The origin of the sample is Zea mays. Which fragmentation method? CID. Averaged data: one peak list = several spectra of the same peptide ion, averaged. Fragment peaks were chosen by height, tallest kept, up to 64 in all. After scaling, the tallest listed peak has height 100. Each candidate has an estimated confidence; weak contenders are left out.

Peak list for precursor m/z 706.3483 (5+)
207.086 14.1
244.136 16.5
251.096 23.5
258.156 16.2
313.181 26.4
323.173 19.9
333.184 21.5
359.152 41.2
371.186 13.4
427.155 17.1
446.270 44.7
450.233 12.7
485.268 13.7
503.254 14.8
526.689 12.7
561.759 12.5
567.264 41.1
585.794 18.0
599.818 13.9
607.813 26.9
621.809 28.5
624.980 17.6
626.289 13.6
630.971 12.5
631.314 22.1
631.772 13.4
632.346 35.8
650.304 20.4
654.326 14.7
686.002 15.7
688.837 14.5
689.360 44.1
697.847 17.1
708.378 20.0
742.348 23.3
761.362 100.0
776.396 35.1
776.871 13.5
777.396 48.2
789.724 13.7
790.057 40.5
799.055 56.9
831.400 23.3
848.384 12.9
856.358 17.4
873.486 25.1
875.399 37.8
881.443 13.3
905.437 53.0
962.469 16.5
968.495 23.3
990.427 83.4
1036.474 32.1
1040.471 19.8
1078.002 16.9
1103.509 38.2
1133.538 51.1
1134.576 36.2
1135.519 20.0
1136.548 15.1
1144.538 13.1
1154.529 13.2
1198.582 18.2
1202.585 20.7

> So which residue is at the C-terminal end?
Arginine [R].

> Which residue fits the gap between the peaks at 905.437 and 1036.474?
The residue mass of methionine (M) is 131.040, which matches the gap of 131.037.

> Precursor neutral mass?
It is 3526.705 Da, since (m/z − 1.00728) × 5 gives that value.

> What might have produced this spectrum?
1) KDDPIASQLHHPVVSHEYGNGLPMESGWIGTR | very high

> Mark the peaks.
y3 = 333.18 | y4 = 446.27 | y5 = 632.35 | y6 = 689.36 | y7 = 776.40 | y8 = 905.44 | y9 = 1036.47 | y10 = 1133.54 | y10(2+) = 567.26 | b3 = 359.15 | b9 = 968.50 | b11(2+) = 621.81 | b16(2+) = 881.44 | b17(3+) = 630.97 | b20(3+) = 742.35 | b21(3+) = 761.36 | b22(3+) = 799.06 | b23(3+) = 831.40 | y2-H2O = 258.16 | y16-NH3(2+) = 875.40 | b17(3+) M+1 = 631.31

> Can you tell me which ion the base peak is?
The peak at m/z 761.362 is b21(3+): the first 21 residues (KDDPIASQLHHPVVSHEYGNG), charge 3+.